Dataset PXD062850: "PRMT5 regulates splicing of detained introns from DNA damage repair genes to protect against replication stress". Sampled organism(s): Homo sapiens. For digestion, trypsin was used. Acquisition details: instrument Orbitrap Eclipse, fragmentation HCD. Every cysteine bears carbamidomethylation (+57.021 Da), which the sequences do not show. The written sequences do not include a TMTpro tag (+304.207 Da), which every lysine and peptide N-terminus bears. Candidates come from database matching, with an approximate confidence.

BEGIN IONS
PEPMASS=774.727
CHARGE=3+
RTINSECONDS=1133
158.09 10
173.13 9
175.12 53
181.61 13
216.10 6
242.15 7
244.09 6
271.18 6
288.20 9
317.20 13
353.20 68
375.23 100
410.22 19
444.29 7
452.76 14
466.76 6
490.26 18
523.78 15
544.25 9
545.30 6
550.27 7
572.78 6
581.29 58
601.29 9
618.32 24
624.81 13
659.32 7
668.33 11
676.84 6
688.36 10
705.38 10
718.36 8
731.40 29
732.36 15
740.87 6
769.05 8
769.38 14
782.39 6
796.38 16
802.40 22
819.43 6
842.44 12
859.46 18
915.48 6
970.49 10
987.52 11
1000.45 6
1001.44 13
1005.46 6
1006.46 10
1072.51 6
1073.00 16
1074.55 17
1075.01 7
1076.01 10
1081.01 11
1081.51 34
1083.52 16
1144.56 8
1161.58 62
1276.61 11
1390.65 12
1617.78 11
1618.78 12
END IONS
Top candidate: REDNLNDSSQQLQDSLR - confident
Elemental formula: C87[13C]7H157N29[15N]2O37
Calculated monoisotopic mass: 2321.1532 Da
Explained intensity: 76%
Bonds covered: 14 of 16
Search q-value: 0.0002
From protein: ELKS/Rab6-interacting/CAST family member 1 (ERC1, Q8IUD2)
Protein positions: 817-833
Species: Homo sapiens
Precursor neutral mass: 2321.159 Da
Order not shown by the fragments: R1-D3
Labelled peaks: y1 175.12 | y2 288.20 | y3 375.23 | y4 490.26 | y5 618.32 | y6 731.40 | y7 859.46 | y8 987.52 | y9 1074.55 | y11 1276.61 | y12 1390.65 | y14 1617.78 | b3 705.38 | b3^2 353.20 | b4 819.43 | b4^2 410.22 | b5^2 466.76 | b6^2 523.78 | b7 1161.58 | b7^2 581.29 | b8^2 624.81 | b9^2 668.33 | b10^2 732.36 | b11^2 796.38 | y1-NH3 158.09 | y2-NH3 271.18 | y5-NH3 601.29 | y7-NH3 842.44 | y8-NH3 970.49 | b3-NH3 688.36 | b4-NH3 802.40 | b5-NH3 915.48 | b7-NH3 1144.56 | b7-NH3^2 572.78 | b9-H2O^2 659.32 | precursor-NH3^3 769.05 | int SQ 216.10 | int QL 242.15 | int QD 244.09 | precursor-NH3^3 isotope 769.38 | y14 isotope 1618.78